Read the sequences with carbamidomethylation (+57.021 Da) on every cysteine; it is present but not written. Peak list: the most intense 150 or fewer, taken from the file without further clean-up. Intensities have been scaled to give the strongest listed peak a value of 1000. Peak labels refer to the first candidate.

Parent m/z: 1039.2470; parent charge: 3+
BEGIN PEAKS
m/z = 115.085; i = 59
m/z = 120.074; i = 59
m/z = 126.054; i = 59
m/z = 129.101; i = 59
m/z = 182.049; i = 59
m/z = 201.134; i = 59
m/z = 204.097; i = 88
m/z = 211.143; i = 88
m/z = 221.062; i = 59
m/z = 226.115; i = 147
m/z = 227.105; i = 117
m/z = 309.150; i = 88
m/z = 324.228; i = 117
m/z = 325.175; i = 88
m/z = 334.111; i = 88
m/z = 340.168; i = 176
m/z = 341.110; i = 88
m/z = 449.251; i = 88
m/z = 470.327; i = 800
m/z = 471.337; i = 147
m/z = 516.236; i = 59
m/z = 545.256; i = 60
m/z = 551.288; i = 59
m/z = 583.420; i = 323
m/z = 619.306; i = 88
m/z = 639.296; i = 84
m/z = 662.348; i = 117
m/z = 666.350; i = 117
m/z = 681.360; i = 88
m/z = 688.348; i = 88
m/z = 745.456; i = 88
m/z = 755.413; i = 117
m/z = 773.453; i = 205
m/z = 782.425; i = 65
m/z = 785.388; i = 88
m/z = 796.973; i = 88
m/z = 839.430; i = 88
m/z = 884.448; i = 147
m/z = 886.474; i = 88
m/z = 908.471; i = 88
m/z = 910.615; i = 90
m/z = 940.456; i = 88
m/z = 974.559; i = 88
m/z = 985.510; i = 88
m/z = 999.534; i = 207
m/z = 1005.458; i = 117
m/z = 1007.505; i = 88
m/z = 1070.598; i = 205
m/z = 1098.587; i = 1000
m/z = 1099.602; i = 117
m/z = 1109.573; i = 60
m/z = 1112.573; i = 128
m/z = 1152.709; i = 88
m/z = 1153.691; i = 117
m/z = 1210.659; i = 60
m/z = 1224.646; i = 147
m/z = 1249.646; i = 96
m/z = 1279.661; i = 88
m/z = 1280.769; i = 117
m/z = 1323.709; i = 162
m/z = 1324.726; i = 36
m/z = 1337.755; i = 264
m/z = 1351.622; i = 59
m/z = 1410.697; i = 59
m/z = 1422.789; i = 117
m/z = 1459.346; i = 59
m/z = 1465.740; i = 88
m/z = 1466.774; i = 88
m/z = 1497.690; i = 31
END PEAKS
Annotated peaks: 470.327 is y4 | 583.420 is y5 | 910.615 is y8 | 1152.709 is y10 | 1280.769 is y11 | 1337.755 is y12 | 449.251 is b4 | 999.534 is b9 | 1098.587 is b10 | 1323.709 is b12 | 662.348 is b12²⁺ | 1422.789 is b13 | 782.425 is y14-NH3²⁺ | 755.413 is b7-H2O | 1070.598 is a10 | 211.143 is int LP | 227.105 is int PE | 324.228 is int LPL | 551.288 is int PNLPE
Candidate: LTPHPNLPEVPQVLGWGQNQDLVLPLLK
P(correct): 0.90
Chemical formula: C145H231N37O39
Calculated monoisotopic mass: 3114.7230 Da
Precursor mass error: -1.2 ppm
Intensity explained: 48%
Measured neutral mass: 3114.719 Da

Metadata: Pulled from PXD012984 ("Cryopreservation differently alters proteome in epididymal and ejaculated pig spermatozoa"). Species of origin: Sus scrofa domesticus. Sample conditions: material: spermatozoa. The proteins underwent trypsin digestion. The instrument used was TripleTOF 5600.